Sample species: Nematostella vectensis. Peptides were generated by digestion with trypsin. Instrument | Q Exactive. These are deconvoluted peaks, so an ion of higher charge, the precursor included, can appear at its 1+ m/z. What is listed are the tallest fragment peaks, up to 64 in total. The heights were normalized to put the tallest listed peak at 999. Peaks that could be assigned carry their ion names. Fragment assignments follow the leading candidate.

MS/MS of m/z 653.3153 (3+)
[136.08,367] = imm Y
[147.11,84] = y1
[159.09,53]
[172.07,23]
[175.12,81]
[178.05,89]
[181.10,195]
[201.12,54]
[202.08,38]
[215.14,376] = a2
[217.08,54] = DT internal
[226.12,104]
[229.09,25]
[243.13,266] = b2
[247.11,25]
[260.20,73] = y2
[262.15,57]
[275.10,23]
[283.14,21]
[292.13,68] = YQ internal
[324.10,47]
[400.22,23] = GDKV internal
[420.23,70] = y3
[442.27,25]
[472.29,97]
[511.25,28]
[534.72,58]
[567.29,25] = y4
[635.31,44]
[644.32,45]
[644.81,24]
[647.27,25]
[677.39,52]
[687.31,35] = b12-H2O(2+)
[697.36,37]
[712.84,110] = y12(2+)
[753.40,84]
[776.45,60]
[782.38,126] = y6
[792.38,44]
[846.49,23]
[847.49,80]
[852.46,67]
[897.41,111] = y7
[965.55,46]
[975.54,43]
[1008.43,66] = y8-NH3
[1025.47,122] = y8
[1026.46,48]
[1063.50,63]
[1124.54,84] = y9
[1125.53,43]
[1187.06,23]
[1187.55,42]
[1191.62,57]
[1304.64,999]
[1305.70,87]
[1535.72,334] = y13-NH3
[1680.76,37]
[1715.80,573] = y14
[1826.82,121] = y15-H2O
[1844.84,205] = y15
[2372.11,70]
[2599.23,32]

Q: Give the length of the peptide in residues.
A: Residues: 16.

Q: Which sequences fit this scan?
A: IEYQGDKVQDTNFC(+57.02)IK (near certain)

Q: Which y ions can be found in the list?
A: y1, y2, y3, y4, y6, y7, y8, y9, y12, y14 and y15.

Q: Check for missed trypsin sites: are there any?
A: 1 skipped, after K7.